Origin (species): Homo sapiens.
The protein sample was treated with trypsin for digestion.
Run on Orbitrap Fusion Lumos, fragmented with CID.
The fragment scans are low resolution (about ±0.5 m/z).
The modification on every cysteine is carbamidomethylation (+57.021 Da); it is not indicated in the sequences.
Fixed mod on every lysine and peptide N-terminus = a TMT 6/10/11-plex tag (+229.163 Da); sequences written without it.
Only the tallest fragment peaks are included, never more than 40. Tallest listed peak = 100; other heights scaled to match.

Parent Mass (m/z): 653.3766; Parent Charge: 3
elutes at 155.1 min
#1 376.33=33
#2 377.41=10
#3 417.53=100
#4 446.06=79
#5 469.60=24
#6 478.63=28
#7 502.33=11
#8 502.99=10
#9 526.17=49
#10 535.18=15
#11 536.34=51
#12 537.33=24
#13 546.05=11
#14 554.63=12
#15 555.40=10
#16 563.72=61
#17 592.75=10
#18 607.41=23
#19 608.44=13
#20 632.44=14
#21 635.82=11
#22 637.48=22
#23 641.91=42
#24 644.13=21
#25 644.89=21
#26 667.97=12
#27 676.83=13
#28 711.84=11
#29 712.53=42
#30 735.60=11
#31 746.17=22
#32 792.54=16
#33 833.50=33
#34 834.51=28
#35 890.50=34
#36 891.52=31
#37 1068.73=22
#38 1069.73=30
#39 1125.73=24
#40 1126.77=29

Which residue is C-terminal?
Lysine, K.

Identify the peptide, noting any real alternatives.
LGLQLNSLGPEACK, 99%

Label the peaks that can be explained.
mz,ion
376.33,y1
377.41,y1 M+1
417.53,y5 2+
446.06,y6 2+
478.63,b7 2+
502.33,y7 2+
526.17,b8-H2O 2+
535.18,b8 2+
536.34,y2
537.33,y2 M+1
546.05,y8 2+
554.63,b9-H2O 2+
563.72,b9 2+
607.41,y3
711.84,b12 2+
833.50,y5
890.50,y6
1068.73,b8
1125.73,b9

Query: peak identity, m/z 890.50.
At m/z 890.50 the ion is y6, which denotes the last 6 residues (GPEACK), charge 1+.

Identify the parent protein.
NLR family member X1 (NLRX1, Q86UT6), residues 755 to 768.